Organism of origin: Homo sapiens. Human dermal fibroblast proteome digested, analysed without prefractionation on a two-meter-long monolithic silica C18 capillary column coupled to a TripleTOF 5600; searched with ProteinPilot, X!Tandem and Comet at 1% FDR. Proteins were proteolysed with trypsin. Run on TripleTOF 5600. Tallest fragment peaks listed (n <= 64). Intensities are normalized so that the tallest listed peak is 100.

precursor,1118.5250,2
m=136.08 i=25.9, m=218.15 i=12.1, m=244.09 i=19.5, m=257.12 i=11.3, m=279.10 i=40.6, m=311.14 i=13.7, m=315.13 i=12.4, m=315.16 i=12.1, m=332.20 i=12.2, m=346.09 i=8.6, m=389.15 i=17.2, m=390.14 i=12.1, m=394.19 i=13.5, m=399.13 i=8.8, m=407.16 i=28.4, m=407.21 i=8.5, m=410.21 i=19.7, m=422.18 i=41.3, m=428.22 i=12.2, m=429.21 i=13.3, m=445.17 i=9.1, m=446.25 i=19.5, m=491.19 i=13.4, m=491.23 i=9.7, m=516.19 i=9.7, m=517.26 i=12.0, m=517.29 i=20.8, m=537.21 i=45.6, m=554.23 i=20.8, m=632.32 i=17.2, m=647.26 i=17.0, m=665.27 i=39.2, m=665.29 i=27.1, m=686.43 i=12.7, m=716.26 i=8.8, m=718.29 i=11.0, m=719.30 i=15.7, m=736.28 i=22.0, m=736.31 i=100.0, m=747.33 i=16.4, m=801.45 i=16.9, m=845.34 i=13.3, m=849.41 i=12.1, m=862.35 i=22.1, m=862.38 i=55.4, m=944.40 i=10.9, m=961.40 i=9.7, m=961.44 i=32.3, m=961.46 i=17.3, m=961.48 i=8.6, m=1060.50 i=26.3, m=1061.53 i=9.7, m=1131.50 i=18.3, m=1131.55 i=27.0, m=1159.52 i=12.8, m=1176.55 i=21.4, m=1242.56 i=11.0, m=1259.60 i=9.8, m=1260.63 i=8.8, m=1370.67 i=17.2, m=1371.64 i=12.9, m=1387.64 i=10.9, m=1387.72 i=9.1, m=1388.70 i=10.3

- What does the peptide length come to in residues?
  The peptide is 20 residues long.

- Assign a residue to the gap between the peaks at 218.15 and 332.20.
  The match is asparagine (N): gap 114.05, residue mass 114.04.

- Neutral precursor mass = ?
  2235.035 Da, found by subtracting 1.00728 from the m/z and multiplying the difference by 2.

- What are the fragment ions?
    136.08 Imm-Y
  218.15 y2
  315.16 y3-NH3
  332.20 y3
  346.09 int. DDD
  407.16 int. YDQ
  428.22 int. DQAL
  429.21 y4-NH3
  517.26 y5
  537.21 b4
  647.26 b5-H2O
  665.27 b5
  718.29 b6-H2O
  736.31 b6
  747.33 y7
  845.34 y8-NH3
  862.35 y8
  944.40 y9-NH3
  961.44 y9
  1060.50 y10
  1131.55 y11
  1159.52 b10-NH3
  1176.55 b10
  1242.56 y12-NH3
  1259.60 y12
  1387.64 y13

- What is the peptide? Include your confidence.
  #1 [-17.0265]-QFYDQALQQAVVDDDANNAK - almost certain, 99%

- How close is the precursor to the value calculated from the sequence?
  Using the theoretical m/z of 1118.5113, one obtains an error of +12.3 ppm.

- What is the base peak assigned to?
  The peak at m/z 736.31 is assigned to b6, which represents the first 6 residues (QFYDQA), charge 1+.

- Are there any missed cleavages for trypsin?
  Count: 0.

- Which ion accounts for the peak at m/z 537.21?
  Peak m/z 537.21 -> b4: the first 4 residues (QFYD), charge 1+.